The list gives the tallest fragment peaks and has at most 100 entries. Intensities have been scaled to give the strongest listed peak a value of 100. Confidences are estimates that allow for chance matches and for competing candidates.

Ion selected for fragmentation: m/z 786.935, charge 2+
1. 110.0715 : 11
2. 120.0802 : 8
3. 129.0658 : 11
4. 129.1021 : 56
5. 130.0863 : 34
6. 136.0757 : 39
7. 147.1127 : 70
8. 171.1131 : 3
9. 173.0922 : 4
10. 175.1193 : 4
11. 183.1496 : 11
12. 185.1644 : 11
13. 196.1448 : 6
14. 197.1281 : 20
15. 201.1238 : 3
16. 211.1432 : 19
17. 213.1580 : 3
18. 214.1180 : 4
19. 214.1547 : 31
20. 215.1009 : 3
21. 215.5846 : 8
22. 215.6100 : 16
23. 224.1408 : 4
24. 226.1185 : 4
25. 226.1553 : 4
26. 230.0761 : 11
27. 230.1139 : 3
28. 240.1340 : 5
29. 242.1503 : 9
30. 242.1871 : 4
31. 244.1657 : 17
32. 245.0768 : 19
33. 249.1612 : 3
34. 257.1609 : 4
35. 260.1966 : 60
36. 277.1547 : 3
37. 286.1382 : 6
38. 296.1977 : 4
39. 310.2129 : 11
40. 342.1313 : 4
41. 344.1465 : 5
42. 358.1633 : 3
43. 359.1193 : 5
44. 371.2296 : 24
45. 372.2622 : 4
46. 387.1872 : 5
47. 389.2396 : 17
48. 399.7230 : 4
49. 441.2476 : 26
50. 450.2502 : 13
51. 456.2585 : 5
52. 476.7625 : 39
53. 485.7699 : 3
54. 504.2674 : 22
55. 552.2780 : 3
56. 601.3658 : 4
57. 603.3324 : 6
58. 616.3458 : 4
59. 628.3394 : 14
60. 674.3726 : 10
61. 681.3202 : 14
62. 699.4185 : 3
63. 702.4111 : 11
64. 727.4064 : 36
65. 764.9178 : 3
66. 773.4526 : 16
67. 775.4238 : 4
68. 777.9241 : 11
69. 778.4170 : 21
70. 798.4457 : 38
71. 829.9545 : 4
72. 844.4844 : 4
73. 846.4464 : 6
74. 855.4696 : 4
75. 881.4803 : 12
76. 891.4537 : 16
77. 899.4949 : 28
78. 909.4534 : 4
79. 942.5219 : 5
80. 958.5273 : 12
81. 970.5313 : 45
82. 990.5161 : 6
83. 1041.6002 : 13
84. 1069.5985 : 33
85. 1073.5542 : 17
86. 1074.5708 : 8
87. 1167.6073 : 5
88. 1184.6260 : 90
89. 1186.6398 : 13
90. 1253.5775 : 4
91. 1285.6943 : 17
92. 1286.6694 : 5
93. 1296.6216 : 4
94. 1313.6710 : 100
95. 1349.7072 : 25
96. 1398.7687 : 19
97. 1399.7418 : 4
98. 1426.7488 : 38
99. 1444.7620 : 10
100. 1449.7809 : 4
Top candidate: RGIETAVATAVDELK
Assignment confidence: 99%
Modified residues: none
Elemental formula: C67H117N19O24
Theoretical neutral mass: 1571.8519 Da
Cleavages seen: 10 of 14
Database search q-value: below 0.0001
Source protein: Chaperonin GroEL (groEL, Q8CWW6)
Stretches of unproven order: R1-E4, T5-A6
Interpreted peaks:
147.1127	y1
260.1966	y2
389.2396	y3
504.2674	y4
603.3324	y5
674.3726	y6
775.4238	y7
846.4464	y8
456.2585	b4
628.3394	b6
727.4064	b7
798.4457	b8
399.7230	b8^2
899.4949	b9
450.2502	b9^2
970.5313	b10
485.7699	b10^2
1069.5985	b11
1184.6260	b12
1313.6710	b13
1426.7488	b14
129.1021	y1-H2O
130.0863	y1-NH3
242.1871	y2-H2O
371.2296	y3-H2O
1399.7418	y14-NH3
881.4803	b9-H2O
441.2476	b9-H2O^2
476.7625	b10-H2O^2
1167.6073	b12-NH3
699.4185	a7
1041.6002	a11
777.9241	parent-H2O^2
778.4170	parent-NH3^2
171.1131	internal-GI
173.0922	internal-TA
215.1009	internal-VD
245.0768	internal-DE
286.1382	internal-AVD
344.1465	internal-VDE
358.1633	internal-DEL
387.1872	internal-TAVD
Another precursor seems to contribute: QIVNDEPLVYLDNAATTQKPK, 3+, precursor 786.42. Ions: b2 242.1503, y2 244.1657, y3 372.2622, y5 601.3658, y6 702.4111, y7 773.4526, y8 844.4844, y9 958.5273, y10 1073.5542, y11 1186.6398, y12 1349.7072

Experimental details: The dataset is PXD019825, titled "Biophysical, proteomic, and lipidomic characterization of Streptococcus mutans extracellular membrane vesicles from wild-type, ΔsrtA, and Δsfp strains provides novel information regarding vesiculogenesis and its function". organism=Streptococcus mutans serotype C. Recorded for this sample: material: cytoplasmic membrane; medium: Terleckyj defined medium; genotype: srtA deletion. Digestion of the proteins employed trypsin. What were the spectra measured on? Q Exactive HF.